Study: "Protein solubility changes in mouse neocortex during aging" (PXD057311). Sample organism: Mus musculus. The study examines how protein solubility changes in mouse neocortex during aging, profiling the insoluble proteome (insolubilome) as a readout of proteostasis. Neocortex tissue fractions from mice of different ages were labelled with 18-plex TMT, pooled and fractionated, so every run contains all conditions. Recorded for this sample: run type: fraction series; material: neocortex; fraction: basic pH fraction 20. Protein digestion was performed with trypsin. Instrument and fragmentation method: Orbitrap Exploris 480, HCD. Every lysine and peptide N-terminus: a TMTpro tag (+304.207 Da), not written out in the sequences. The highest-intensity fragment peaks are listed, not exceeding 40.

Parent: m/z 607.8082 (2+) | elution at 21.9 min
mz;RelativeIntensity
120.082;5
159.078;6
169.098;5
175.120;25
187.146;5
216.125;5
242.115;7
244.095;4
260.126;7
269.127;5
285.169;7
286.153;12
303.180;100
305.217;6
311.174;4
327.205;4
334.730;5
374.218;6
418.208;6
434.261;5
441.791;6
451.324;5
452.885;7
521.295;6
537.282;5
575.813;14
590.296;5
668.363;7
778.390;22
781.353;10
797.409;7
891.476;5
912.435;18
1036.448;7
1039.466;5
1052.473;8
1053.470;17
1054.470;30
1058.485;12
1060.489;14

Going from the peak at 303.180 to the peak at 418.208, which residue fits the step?
The residue mass of aspartate (D) is 115.027, which matches the gap of 115.028.

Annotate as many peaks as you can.
175.12 [y1]; 303.18 [y2]; 418.21 [y3]; 781.35 [y6]; 434.26 [b1]; 521.30 [b2]; 668.36 [b3]; 797.41 [b4]; 912.44 [b5]; 285.17 [y2-H2O]; 286.15 [y2-NH3]; 244.10 [int. DQ]; 120.08 [imm(F)]; 305.22 [intact tag]

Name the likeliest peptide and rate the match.
ESFEDQR
Posterior probability: 0.99
Other possibilities: none

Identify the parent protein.
CWF19-like protein 2 (Cwf19l2, Q8BG79), residues 860 to 866.

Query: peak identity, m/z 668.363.
The peak at m/z 668.363 is b3: the first 3 residues (ESF), charge 1+.

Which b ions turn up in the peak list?
b1, b2, b3, b4 and b5.

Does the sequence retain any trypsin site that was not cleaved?
Zero missed sites.